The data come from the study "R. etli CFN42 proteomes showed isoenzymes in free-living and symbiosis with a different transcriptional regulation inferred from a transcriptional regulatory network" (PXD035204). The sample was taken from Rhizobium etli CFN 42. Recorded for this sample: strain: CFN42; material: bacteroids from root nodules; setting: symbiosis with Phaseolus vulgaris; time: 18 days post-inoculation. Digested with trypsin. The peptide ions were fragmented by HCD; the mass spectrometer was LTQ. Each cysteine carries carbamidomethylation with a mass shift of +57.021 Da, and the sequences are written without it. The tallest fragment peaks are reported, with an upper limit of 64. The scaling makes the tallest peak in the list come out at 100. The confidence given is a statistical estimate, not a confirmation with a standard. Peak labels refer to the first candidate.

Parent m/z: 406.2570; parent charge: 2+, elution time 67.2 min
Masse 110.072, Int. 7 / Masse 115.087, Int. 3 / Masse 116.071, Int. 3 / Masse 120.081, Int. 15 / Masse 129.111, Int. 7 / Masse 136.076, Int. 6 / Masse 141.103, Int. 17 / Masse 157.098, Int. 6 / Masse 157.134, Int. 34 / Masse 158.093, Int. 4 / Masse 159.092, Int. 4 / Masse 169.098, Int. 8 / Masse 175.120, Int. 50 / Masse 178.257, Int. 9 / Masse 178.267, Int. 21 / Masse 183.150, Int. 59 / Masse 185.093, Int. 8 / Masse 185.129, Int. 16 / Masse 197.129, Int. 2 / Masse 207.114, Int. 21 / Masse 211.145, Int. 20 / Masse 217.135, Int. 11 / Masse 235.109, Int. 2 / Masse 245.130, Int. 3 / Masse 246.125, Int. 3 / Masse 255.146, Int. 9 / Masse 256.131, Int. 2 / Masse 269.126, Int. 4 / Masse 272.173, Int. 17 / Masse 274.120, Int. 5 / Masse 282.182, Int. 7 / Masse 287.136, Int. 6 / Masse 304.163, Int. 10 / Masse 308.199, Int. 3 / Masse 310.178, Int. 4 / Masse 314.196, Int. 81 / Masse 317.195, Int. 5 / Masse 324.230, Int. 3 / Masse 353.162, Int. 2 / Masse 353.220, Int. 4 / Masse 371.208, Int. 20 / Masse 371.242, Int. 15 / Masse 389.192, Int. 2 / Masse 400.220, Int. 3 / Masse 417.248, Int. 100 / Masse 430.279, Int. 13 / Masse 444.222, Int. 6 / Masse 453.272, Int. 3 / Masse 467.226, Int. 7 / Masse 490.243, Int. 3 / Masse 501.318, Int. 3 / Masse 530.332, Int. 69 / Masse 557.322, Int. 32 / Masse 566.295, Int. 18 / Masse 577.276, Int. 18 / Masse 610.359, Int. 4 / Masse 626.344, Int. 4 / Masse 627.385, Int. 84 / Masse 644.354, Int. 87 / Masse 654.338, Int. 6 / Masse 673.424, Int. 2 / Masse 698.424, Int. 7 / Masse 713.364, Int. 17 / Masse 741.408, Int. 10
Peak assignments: a(2) (157.134); y(1)-NH3 (158.093); y(1) (175.120); internal PI-CO (183.150); b(2) (185.129); internal PI (211.145); b(3) (282.182); y(2)-NH3 (287.136); y(2) (304.163); y(5) 2+ (314.196); internal PII (324.230); y(3)-NH3 (400.220); y(3) (417.248); internal PIIE (453.272); y(4) (530.332); y(5)-NH3 (610.359); y(5) (627.385); y(6) (698.424)
Possible identities:
- LAPIIER - 99%
Modifications: none; Monoisotopic mass: 810.4963 Da; Explained intensity: 54%; Bonds covered: 6 of 6; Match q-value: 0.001; Protein match: tRNA and rRNA cytosine-C5-methylase (RNA methyltransferase) protein (sun, Q2KDF9); Protein positions: 269-275; Order taken from the database: none
Probable co-eluting peptide: APSWVPR, charge 2, m/z 406.73; its peaks: b(2) (169.098); b(3) (256.131); y(2) (272.173); y(3) (371.242); y(4) (557.322); y(5) (644.354); y(6) (741.408)